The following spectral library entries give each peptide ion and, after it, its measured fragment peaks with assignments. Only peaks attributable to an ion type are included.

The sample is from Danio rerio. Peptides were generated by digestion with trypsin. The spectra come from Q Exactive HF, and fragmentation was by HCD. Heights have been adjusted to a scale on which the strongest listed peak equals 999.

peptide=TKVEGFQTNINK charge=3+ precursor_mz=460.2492
120.081 [974] imm F
129.103 [999] y1-18
130.087 [128] y1-17
147.113 [244] y1
177.103 [151] GF-28 internal
200.139 [56] NI-28 internal
201.124 [174] VE-28 internal
205.097 [68] GF internal
212.139 [78] b2-18
216.098 [362] TN internal
228.136 [82] NI internal
229.119 [187] VE internal
230.151 [238] b2
244.129 [115] y2-17
261.156 [466] y2
286.139 [75] VEG internal
311.207 [68] b3-18
329.182 [66] TNI internal
329.220 [84] b3
350.194 [120] y6-18^2
374.241 [170] y3
414.235 [49] KVEG internal
458.263 [95] b4
471.257 [51] y4-17
488.284 [241] y4
497.273 [77] b5-18
515.284 [276] b5
589.333 [685] y5
644.343 [89] b6-18
662.351 [253] b6
699.379 [83] y6-18
700.361 [364] y6-17
717.393 [149] y6
790.418 [134] b7
903.476 [68] y8-18
Chance of being right: 0.99